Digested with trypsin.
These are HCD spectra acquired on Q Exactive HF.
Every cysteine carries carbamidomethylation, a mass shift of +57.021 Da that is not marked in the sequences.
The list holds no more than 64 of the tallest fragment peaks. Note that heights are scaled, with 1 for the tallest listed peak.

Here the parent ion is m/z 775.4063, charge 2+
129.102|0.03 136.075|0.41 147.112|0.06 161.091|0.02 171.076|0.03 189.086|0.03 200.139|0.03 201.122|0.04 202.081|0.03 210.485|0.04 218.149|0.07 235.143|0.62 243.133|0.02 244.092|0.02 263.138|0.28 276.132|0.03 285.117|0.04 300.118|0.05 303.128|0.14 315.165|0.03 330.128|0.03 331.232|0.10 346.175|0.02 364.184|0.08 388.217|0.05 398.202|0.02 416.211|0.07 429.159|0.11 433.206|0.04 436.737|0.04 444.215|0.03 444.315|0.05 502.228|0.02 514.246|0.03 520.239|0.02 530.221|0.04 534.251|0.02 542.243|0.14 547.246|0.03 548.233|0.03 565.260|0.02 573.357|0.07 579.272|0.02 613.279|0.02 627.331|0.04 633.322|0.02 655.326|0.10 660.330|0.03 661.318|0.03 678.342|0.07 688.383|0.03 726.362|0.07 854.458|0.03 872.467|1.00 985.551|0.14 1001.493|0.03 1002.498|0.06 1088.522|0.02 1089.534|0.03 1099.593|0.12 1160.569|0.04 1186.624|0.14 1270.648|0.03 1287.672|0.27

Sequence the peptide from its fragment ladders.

For precursor m/z 775.4063 and charge 2+: neutral mass 1548.798 Da.

y ions, from the C-terminus, starting at water plus a proton (19.018):
y1 147.112: +128.094 = K
y2 218.149: +71.037 = A
y3 331.232: +113.083 = L/I
y4 444.315: +113.083 = L/I
y5 573.357: +129.042 = E
y6 688.383: +115.026 = D
y8 872.467: +184.084 = a gap that fits P + S (order open)
y9 985.551: +113.084 = L/I
y10 1099.593: +114.042 = N
y11 1186.624: +87.031 = S
y12 1287.672: +101.048 = T
MH+ - last y ion: 262.13 = a gap that fits V + Y (order open)

Here is the b series, read from the N-terminus and starting from a proton (1.007):
b2 263.138: +262.131 = a gap that fits V + Y (order open)
b3 364.184: +101.046 = T
b5 565.260: +201.076 = a gap that fits N + S (order open)
b6 678.342: +113.082 = L/I

Result: [262.131]TSNL[184.084]DELLAK, incomplete where a mass is shown. L stands for leucine or isoleucine, which have the same mass.

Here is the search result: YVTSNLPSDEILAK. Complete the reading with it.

YV accounts for the 262.131 gap (calc. 262.132).
PS accounts for the 184.084 gap (calc. 184.085).
Its calculated mass is 1548.804 Da, and the precursor gives 1548.798.

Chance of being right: 0.99
Peak labels: y1-H2O = 129.102, imm(Y) = 136.075, y1 = 147.112, int(TS-CO) = 161.091, int(TS-H2O) = 171.076, int(TS) = 189.086, y2-H2O = 200.139, y2-NH3 = 201.122, int(SN) = 202.081, y2 = 218.149, a2 = 235.143, int(EI) = 243.133, b2 = 263.138, int(TSN-H2O) = 285.117, int(PSD) = 300.118, int(TSN) = 303.128, int(SNL) = 315.165, y3 = 331.232, b3-H2O = 346.175, b3 = 364.184, int(TSNL) = 416.211, int(PSDE) = 429.159, b4-H2O = 433.206, y8²⁺ = 436.737, y4 = 444.315, int(PSDEI) = 542.243, b5-H2O = 547.246, b5-NH3 = 548.233, b5 = 565.260, y5 = 573.357, int(PSDEIL) = 655.326, b6-H2O = 660.330, b6-NH3 = 661.318, b6 = 678.342, y6 = 688.383, y8-H2O = 854.458, y8 = 872.467, y9 = 985.551, y10 = 1099.593, y11 = 1186.624, y12-NH3 = 1270.648, y12 = 1287.672